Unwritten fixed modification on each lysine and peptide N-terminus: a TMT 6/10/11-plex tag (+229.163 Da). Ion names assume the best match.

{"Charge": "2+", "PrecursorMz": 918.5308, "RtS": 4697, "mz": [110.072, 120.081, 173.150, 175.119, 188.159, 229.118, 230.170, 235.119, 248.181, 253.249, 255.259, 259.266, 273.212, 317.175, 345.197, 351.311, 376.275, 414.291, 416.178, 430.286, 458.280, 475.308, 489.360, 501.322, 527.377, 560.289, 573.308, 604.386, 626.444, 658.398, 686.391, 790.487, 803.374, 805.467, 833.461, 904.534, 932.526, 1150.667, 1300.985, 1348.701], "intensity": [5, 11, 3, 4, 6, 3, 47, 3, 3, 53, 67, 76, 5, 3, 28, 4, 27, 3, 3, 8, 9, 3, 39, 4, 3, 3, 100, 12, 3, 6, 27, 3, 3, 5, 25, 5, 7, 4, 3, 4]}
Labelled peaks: 573.308 b3, 230.170 cleaved tag, 489.360 y2, 345.197 b1, 376.275 y1, 686.391 b4, 833.461 b5, 604.386 y3, 120.081 immonium F, 458.280 b2, 430.286 a2, 932.526 b6, 658.398 a4, 805.467 a5, 904.534 y6, 1150.667 y8, 416.178 internal NSVD, 790.487 y5, 229.118 internal LD
Suggested sequence: DLDLFVNSVDLK
Estimated probability: 50%
Alternative assignments: DLDIFVNSVDIK (50%)
Mass alone cannot separate the I and L versions.
Measured neutral mass: 1835.047 Da

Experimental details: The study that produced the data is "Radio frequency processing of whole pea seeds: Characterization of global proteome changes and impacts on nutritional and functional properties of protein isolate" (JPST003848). The material is from Lathyrus oleraceus subsp. oleraceus. Recorded for this sample: material: seed protein isolate. The digest was prepared with trypsin. Data acquired on Q Exactive.